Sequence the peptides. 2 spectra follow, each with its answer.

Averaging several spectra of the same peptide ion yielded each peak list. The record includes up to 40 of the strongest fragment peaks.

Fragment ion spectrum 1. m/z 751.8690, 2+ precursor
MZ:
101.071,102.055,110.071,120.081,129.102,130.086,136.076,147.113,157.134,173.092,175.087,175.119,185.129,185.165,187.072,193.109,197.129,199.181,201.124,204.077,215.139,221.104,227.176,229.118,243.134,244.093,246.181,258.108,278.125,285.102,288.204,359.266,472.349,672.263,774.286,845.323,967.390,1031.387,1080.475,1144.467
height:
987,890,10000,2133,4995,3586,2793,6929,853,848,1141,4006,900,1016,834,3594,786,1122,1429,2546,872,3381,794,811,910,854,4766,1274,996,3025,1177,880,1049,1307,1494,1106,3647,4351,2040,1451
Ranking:
- HM[Oxidation]GW[Oxidation]TEAADLIVK	99%
Mods: oxidation on M2 and oxidation on W4
Matched intensity: 69%
Protein match: Isocitrate dehydrogenase [NADP] (icd, P08200)
Labelled peaks:
102.055 → immonium E
110.071 → immonium H
129.102 → y1-H2O
130.086 → y1-NH3
147.113 → y1
187.072 → internal-AD
199.181 → internal-LI-CO
201.124 → internal-DL-CO
221.104 → b2-CH4SO
227.176 → internal-LI
229.118 → internal-DL
246.181 → y2
258.108 → internal-AAD
278.125 → b3-CH4SO
285.102 → b2
359.266 → y3
472.349 → y4
774.286 → b6
845.323 → b7
967.390 → b9-CH4SO
1031.387 → b9
1080.475 → b10-CH4SO
1144.467 → b10

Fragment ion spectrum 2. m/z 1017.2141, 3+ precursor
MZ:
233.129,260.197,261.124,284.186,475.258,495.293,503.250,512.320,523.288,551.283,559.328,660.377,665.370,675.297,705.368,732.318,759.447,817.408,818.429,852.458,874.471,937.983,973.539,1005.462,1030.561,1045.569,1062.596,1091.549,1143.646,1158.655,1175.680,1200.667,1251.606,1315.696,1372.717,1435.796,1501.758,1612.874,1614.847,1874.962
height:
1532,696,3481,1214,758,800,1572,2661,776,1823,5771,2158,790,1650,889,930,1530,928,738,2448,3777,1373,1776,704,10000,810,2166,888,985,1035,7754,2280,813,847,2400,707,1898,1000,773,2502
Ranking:
- GKLNVPENPIIPYIEGDGIGVDVTPAMLK	99%
Mods: none
Matched intensity: 89%
Protein match: Isocitrate dehydrogenase [NADP] (icd, P08200)
Labelled peaks:
233.129 → internal-PY-CO
260.197 → y2
261.124 → internal-PY
475.258 → b9++
495.293 → b5-NH3
503.250 → internal-PYIE
512.320 → b5
523.288 → b10-NH3++
551.283 → internal-PENPI
559.328 → y5
660.377 → y6
675.297 → internal-PYIEGD
759.447 → y7
852.458 → b8
874.471 → y8
937.983 → y18++
973.539 → y9
1030.561 → y10
1045.569 → b10-NH3
1062.596 → b10
1143.646 → y11
1158.655 → b11-NH3
1175.680 → b11
1200.667 → y12
1315.696 → y13
1372.717 → y14
1435.796 → b13
1501.758 → y15
1614.847 → y16
1874.962 → y18

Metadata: The specimen is from Escherichia coli. Frag. method: HCD.